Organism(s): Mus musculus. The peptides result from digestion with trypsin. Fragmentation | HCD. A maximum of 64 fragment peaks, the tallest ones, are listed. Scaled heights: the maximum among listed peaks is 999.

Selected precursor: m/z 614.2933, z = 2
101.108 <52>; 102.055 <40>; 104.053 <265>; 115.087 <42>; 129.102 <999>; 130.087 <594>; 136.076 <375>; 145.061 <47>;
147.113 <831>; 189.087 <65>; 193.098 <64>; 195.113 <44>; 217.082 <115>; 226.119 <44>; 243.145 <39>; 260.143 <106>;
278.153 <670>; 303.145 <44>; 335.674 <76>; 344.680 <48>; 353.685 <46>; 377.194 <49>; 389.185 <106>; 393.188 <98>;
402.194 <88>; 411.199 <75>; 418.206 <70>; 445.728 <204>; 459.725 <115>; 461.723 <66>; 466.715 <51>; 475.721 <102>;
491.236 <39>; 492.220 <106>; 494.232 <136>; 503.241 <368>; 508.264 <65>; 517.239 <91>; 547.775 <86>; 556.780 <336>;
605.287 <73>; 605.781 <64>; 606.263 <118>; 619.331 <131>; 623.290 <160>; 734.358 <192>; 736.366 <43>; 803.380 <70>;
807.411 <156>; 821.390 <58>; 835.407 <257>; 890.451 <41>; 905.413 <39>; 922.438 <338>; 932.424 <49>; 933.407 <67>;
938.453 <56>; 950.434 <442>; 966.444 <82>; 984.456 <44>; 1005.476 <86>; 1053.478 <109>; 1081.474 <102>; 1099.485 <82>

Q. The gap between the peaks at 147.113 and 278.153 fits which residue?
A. Spacing 131.040 -> methionine (M), residue mass 131.040.

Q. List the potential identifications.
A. DGYRNKSEMK - 0.99

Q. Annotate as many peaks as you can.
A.
mz,ion
147.113,y1
278.153,y2
494.232,y4
736.366,y6
556.780,y9 2+
492.220,b4
606.263,b5
734.358,b6
821.390,b7
411.199,b7 2+
950.434,b8
475.721,b8 2+
1081.474,b9
129.102,y1-H2O
130.087,y1-NH3
260.143,y2-H2O
389.185,y3-H2O
547.775,y9-H2O 2+
803.380,b7-H2O
402.194,b7-H2O 2+
932.424,b8-H2O
933.407,b8-NH3
466.715,b8-H2O 2+
145.061,a2
922.438,a8
1053.478,a9
605.287,precursor-H2O 2+
605.781,precursor-NH3 2+
189.087,internal SE-CO
217.082,internal SE
243.145,internal NK
377.194,internal GYR
491.236,internal GYRN
101.108,K immonium
102.055,E immonium
104.053,M immonium
136.076,Y immonium

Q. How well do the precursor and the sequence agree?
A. m/z calculated: 614.2930. Resulting error: +0.6 ppm.

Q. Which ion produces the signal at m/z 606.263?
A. The ion b5 gives the peak at m/z 606.263; it corresponds to the first 5 residues (DGYRN), charge 1+.